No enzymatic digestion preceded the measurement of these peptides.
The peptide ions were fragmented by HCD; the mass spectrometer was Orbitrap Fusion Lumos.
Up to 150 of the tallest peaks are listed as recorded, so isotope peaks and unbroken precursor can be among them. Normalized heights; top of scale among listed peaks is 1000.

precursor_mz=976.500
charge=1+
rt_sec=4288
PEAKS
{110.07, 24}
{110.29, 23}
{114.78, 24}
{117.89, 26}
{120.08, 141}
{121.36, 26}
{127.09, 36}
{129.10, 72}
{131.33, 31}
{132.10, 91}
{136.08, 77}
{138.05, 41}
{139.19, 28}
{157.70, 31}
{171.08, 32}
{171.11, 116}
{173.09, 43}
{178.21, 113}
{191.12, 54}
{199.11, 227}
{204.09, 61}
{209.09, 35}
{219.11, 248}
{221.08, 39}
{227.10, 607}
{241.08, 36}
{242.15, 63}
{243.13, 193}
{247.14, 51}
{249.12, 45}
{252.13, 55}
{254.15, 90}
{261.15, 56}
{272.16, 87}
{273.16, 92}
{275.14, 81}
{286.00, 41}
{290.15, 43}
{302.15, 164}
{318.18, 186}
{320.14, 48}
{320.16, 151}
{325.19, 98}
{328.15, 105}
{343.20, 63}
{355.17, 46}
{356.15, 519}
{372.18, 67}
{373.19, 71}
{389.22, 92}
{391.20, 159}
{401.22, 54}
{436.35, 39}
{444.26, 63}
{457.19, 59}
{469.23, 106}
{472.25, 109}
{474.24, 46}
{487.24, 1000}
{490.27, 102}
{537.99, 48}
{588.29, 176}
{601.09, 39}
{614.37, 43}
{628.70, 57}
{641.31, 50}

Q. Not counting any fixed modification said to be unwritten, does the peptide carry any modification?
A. The answer is no.

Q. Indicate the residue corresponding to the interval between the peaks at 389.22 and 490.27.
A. gap=101.05; residue=threonine (T); residue mass=101.05

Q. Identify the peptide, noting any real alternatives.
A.
1. FAVATPEEL - 0.99

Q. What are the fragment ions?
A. 120.08 [imm. F]; 132.10 [y1]; 191.12 [a2]; 219.11 [b2]; 242.15 [int. AVA]; 243.13 [y2-H2O]; 254.15 [int. VAT-H2O]; 261.15 [y2]; 272.16 [int. VAT]; 318.18 [b3]; 328.15 [int. TPE]; 343.20 [int. AVAT]; 356.15 [int. PEE]; 372.18 [y3-H2O]; 389.22 [b4]; 457.19 [int. TPEE]; 469.23 [y4-H2O]; 472.25 [b5-H2O]; 487.24 [y4]; 490.27 [b5]; 588.29 [y5]; 641.31 [y6-H2O]

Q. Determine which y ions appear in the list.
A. y1, y2, y4 and y5.

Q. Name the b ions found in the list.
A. b2, b3, b4 and b5.

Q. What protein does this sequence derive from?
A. E3 ubiquitin-protein ligase AMFR (AMFR, Q9UKV5), residues 326 to 334.